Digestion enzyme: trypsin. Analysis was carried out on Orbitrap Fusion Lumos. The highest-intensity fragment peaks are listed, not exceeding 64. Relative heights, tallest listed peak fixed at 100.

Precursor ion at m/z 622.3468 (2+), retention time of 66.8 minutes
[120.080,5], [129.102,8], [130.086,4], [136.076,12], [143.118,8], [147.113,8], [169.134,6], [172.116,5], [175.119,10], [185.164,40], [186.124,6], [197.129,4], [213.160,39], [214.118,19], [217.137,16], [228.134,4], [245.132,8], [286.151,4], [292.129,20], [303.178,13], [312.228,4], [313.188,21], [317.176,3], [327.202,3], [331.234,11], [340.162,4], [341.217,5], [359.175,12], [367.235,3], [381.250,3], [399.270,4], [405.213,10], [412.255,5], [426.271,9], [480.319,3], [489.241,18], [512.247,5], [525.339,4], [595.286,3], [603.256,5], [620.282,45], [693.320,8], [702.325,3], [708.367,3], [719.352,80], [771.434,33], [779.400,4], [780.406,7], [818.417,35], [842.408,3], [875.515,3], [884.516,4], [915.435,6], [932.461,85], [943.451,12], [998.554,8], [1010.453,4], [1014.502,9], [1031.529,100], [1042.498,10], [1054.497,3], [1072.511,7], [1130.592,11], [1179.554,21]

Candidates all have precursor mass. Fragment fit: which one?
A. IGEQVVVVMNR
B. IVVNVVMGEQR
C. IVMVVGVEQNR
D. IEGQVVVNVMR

Selected: B, IVVNVVMGEQR. Number of matched b and y ions: 2 for A, 13 for B, 4 for C and 2 for D.

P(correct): 99%
Annotated peaks:
175.119,y1
185.164,a2
186.124,internal VN-CO
213.160,b2
214.118,internal VN
286.151,y2-NH3
303.178,y2
312.228,b3
313.188,internal VVN
412.255,internal VVNV
426.271,b4
489.241,y4
525.339,b5
603.256,y5-NH3
620.282,y5
702.325,y6-NH3
719.352,y6
818.417,y7
915.435,y8-NH3
932.461,y8
1014.502,y9-NH3
1031.529,y9
1130.592,y10